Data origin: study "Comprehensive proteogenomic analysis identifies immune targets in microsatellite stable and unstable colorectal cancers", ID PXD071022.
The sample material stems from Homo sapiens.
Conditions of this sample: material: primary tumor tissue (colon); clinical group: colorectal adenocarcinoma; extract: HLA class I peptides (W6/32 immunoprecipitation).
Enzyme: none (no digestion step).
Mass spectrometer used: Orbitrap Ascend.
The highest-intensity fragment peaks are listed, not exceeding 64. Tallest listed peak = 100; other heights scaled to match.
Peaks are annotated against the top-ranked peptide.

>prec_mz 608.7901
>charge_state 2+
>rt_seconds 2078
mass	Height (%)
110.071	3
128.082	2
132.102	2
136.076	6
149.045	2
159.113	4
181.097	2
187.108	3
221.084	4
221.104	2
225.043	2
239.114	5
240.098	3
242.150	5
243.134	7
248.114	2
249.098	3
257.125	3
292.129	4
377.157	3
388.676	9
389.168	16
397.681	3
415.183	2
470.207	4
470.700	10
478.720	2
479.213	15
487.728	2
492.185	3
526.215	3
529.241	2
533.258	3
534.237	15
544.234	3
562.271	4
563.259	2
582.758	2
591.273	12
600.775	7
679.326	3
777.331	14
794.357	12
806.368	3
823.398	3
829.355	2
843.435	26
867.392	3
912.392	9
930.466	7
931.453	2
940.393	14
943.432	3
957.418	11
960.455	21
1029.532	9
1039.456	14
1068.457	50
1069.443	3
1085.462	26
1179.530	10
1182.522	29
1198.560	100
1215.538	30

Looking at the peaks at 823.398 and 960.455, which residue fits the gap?
The gap is 137.057, which matches histidine (H), residue mass 137.059.

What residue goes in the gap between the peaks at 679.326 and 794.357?
It works out to 115.031, which fits aspartate (D) (residue mass 115.027).

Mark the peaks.
132.102 (y1 +L); 823.398 (y6); 960.455 (y7 +H); 257.125 (b2 +QQ); 679.326 (b5 +HRE); 794.357 (b6 +D); 397.681 (b6^2); 957.418 (b7 +Y); 479.213 (b7^2); 242.150 (y2-H2O); 243.134 (y2-NH3); 806.368 (y6-NH3); 943.432 (y7-NH3); 239.114 (b2-H2O); 240.098 (b2-NH3); 377.157 (b3-NH3); 533.258 (b4-NH3); 777.331 (b6-NH3); 388.676 (b6-H2O^2); 389.168 (b6-NH3^2); 940.393 (b7-NH3); 470.207 (b7-H2O^2); 470.700 (b7-NH3^2); 1068.457 (b8-NH3); 534.237 (b8-H2O^2); 292.129 (int. YQ); 110.071 (immonium H); 136.076 (immonium Y)

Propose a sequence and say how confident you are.
QQHREDYQL
Confidence in the match: 0.99

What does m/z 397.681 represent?
You are looking at b6^2 at m/z 397.681, which corresponds to the first 6 residues (QQHRED), charge 2+.